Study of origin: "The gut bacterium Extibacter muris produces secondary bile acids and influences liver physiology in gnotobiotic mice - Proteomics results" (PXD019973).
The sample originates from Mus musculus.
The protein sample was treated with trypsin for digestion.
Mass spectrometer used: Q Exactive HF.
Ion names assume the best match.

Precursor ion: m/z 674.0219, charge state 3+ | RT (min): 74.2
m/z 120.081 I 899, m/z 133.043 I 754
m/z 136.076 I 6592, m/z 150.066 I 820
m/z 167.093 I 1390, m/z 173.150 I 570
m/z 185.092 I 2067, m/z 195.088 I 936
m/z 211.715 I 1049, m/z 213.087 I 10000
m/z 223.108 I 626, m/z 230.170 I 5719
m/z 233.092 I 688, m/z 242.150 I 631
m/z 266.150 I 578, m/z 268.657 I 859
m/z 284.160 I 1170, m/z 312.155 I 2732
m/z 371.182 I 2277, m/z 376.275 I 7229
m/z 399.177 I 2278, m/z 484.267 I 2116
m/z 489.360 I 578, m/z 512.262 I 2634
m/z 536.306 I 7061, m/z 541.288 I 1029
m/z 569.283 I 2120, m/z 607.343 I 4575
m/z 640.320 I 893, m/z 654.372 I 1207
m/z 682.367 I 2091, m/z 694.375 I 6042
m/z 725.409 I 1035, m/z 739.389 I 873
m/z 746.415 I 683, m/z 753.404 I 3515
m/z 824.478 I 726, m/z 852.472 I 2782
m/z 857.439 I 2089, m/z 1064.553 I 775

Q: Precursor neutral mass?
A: 2019.044 Da [(m/z − 1.00728) × 3].

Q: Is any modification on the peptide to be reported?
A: Yes, the peptide is modified: carbamidomethylation on C16 and a TMT 6/10/11-plex tag on K17.

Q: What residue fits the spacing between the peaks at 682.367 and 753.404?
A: The distance between the peaks is 71.037, which fits the residue mass of alanine (A), 71.037.

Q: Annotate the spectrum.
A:
376.275 y1
536.306 y2
268.657 y2(2+)
607.343 y3
694.375 y4
857.439 y5
399.177 b4
512.262 b5
569.283 b6
682.367 b7
753.404 b8
852.472 b9
1064.553 b11
371.182 a4
484.267 a5
541.288 a6
654.372 a7
725.409 a8
824.478 a9
167.093 internal GH-CO
185.092 internal PD-CO
195.088 internal GH
213.087 internal PD
242.150 internal GIA
312.155 internal VPD
120.081 immonium F
133.043 immonium C(cam)
136.076 immonium Y
230.170 tag ion

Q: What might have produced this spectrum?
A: GFGHIGIAVPDVYSAC(cam)K(tmt) - very strong